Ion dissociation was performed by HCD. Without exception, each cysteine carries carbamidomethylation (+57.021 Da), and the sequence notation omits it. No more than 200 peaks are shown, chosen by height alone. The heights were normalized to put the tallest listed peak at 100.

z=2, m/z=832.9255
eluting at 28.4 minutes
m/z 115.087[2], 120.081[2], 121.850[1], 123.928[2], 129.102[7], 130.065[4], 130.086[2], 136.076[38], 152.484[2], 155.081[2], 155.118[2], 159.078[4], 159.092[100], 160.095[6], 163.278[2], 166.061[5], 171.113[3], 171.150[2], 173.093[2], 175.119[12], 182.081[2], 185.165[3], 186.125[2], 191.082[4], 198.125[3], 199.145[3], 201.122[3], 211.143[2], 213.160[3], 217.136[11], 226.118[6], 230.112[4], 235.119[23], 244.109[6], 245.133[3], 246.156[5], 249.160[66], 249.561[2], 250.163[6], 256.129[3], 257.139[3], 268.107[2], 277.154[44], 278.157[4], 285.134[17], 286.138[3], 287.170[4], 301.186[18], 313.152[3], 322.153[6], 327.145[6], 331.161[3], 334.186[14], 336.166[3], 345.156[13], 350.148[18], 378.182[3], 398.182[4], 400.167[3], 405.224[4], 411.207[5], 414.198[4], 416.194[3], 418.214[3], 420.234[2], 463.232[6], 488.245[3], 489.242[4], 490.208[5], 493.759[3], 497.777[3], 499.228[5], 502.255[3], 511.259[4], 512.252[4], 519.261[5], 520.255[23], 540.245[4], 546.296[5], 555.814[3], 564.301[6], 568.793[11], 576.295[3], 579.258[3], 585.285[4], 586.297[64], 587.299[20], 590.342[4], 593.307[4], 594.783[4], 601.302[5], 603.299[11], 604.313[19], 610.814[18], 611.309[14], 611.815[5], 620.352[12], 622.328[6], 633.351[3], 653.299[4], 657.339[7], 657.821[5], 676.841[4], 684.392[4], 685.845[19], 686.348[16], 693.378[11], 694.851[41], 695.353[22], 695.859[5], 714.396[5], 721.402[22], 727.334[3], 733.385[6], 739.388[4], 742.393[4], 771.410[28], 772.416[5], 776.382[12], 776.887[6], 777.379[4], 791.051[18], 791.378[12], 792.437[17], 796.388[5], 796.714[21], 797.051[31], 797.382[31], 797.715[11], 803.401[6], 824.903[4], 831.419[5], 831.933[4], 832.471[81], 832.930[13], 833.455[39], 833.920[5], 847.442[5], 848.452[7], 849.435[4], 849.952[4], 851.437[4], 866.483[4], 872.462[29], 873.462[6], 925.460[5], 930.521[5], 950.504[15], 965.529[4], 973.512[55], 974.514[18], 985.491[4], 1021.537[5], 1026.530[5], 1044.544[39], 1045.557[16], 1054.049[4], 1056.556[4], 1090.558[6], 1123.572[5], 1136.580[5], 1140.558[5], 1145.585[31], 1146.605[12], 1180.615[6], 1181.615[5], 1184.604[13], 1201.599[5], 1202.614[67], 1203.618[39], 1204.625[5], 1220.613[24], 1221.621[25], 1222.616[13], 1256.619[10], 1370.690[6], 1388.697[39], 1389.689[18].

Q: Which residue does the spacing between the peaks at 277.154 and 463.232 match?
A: The gap is 186.078, which matches tryptophan (W), residue mass 186.079.

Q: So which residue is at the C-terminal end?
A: Tyrosine, written Y.

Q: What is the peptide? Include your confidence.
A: IYWGTATTGKPHVAY
Conf.: 99%
Not ruled out: -

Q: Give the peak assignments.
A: imm(Y) (136.076); int(TA-H2O) (155.081); int(GT) (159.078); imm(W) (159.092); imm(W) 13C (160.095); int(VA) (171.113); int(TA) (173.093); y1 (182.081); int(GK) (186.125); int(GTA) (230.112); int(PH) (235.119); int(WG) (244.109); a2 (249.160); a2 13C (250.163); b2 (277.154); b2 13C (278.157); int(TGK) (287.170); int(YW-CO) (322.153); int(WGT-H2O) (327.145); int(GTAT) (331.161); int(PHV) (334.186); int(WGT) (345.156); int(YW) (350.148); int(PHVA) (405.224); int(WGTA) (416.194); int(GKPH) (420.234); b3 (463.232); y4 (489.242); b4 (520.255); y11-H2O^2 (564.301); y5 (586.297); y5 13C (587.299); b5-H2O (603.299); b12^2 (657.339); y13-H2O^2 (685.845); y13-H2O^2 13C (686.348); y13^2 (694.851); y13^2 13C (695.353); y13^2 13C2 (695.859); y6 (714.396); b14-H2O^2 (733.385); b14^2 (742.393); y7 (771.410); y7 13C (772.416); y14^2 (776.382); y14^2 13C (776.887); y8 (872.462); y8 13C (873.462); y9 (973.512); y9 13C (974.514); y10-H2O (1026.530); y10 (1044.544); y10 13C (1045.557); y11 (1145.585); y12-H2O (1184.604); y12 (1202.614); y12 13C (1203.618); y12 13C2 (1204.625); y13-H2O (1370.690); y13 (1388.697); y13 13C (1389.689)

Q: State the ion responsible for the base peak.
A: Peak at m/z 159.092, assigned imm(W): the immonium ion of tryptophan.